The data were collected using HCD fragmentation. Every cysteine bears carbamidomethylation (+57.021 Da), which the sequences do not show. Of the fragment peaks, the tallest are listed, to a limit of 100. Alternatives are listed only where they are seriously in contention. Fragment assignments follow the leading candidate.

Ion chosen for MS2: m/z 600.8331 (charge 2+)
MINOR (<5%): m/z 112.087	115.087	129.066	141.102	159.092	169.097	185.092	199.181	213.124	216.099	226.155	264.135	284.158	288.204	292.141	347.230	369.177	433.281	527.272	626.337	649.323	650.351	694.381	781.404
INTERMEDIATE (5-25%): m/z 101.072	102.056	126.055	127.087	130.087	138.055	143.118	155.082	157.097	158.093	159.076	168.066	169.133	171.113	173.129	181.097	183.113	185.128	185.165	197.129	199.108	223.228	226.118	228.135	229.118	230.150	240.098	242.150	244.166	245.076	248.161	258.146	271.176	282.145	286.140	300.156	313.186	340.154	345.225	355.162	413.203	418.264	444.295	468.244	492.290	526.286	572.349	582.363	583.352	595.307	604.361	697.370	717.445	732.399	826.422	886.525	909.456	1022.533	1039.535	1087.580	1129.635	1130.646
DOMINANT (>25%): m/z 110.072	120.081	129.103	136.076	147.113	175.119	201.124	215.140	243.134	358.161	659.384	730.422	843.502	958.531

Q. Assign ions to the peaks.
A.
y1 175.12
y2 288.20
y3 345.23
y4 444.30
y5 572.35
y6 659.38
y7 730.42
y8 843.50
y9 958.53
y10 1087.58
b2 243.13
b3 358.16
y1-NH3 158.09
y2-NH3 271.18
b3-H2O 340.15
a2 215.14
int DLA 300.16
immonium Q 101.07
immonium E 102.06
immonium R-NH3 112.09

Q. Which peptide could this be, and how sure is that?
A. LEDLASQVGLR - 0.99

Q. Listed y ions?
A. y1, y2, y3, y4, y5, y6, y7, y8, y9 and y10.